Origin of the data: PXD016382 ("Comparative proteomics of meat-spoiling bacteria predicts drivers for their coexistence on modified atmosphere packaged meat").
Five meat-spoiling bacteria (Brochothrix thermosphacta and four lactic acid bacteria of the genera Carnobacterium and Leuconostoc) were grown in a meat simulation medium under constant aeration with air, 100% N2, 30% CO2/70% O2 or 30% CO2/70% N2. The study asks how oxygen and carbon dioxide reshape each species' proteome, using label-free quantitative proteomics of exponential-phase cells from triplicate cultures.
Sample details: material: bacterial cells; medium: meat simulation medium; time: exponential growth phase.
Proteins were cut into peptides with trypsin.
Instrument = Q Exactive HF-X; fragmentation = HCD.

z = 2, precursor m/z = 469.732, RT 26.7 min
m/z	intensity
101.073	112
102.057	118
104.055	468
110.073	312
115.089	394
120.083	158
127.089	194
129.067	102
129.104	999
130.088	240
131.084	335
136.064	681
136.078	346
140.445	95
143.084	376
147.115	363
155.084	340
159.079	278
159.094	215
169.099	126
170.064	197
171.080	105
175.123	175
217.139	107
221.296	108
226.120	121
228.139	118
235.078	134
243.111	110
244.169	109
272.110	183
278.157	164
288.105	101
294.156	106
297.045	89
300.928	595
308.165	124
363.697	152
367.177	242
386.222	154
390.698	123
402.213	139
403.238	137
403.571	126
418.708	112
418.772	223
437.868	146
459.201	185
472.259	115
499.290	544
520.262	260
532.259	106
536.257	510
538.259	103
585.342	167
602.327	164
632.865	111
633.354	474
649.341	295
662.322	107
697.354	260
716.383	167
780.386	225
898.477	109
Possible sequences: {"ASM(+15.99)INQMK": "70%", "ASMINQM(+15.99)K": "25%"}
Source protein: Iron-sulfur oxidase component (lutA, A0A1D2K8Z4); Protein positions: 57-64; Taxon: Brochothrix thermosphacta
Ions assigned, assuming the first:
| m/z | ion |
|---|---|
| 101.073 | immonium Q |
| 104.055 | immonium M |
| 129.104 | y1-H2O |
| 130.088 | y1-NH3 |
| 131.084 | a2 |
| 147.115 | y1 |
| 159.079 | b2 |
| 278.157 | y2 |
| 288.105 | b3-H2O |
| 390.698 | y6^2 |
| 520.262 | y4 |
| 633.354 | y5 |
| 716.383 | y6-CH4SO |
| 780.386 | y6 |